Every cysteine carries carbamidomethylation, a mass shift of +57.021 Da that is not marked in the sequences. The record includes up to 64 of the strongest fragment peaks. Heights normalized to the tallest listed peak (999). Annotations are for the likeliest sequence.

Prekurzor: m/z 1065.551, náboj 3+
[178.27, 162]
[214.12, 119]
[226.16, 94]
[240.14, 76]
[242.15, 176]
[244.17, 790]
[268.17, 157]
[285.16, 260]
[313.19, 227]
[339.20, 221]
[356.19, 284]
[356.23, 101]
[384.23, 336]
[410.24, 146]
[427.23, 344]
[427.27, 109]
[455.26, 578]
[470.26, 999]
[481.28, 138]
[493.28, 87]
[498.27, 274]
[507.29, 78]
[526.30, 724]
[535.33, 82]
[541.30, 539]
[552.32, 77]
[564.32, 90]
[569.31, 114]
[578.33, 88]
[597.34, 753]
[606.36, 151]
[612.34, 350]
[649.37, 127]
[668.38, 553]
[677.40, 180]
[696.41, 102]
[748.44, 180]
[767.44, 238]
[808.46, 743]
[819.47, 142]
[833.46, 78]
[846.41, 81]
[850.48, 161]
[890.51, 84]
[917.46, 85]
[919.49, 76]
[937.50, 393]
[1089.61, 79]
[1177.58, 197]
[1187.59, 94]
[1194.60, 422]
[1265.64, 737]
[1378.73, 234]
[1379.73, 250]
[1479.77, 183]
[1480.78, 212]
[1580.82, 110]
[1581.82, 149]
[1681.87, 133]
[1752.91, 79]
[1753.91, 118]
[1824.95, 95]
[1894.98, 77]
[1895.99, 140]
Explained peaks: 244.17 -> y2 +PK, 470.26 -> y4 +PE, 541.30 -> y5 +A, 612.34 -> y6 +A, 808.46 -> y8 +PV, 937.50 -> y9 +E, 1194.60 -> y11 +QE, 1265.64 -> y12 +A, 1378.73 -> y13 +L, 1479.77 -> y14 +T, 1580.82 -> y15 +T, 1681.87 -> y16 +T, 1752.91 -> y17 +A, 1894.98 -> y19 +AA, 242.15 -> b3 +AVA, 313.19 -> b4 +A, 384.23 -> b5 +A, 455.26 -> b6 +A, 526.30 -> b7 +A, 597.34 -> b8 +A, 668.38 -> b9 +A, 767.44 -> b10 +V, 1187.59 -> b14, 226.16 -> y2-H2O, 919.49 -> y9-H2O, 1177.58 -> y11-NH3, 850.48 -> b11-H3PO4, 1089.61 -> b14-H3PO4, 356.23 -> a5, 427.27 -> a6, 214.12 -> int. AAA, 240.14 -> int. PAA, 268.17 -> int. PVA, 285.16 -> int. AAAA, 339.20 -> int. PVAA, 1379.73 -> y13 iso1, 1480.78 -> y14 iso1, 1581.82 -> y15 iso1, 1753.91 -> y17 iso1, 1895.99 -> y19 iso1
Sequence: AVAAAAAAAVT[Phospho]PAAIAAATTTLAQEEPVAAPEPK [99%]
Theoretical neutral mass: 3193.6272 Da

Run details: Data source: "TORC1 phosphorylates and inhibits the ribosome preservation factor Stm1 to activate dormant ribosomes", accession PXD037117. Species listed for the study: Saccharomyces cerevisiae and Homo sapiens. What were the spectra measured on? Orbitrap Fusion Lumos.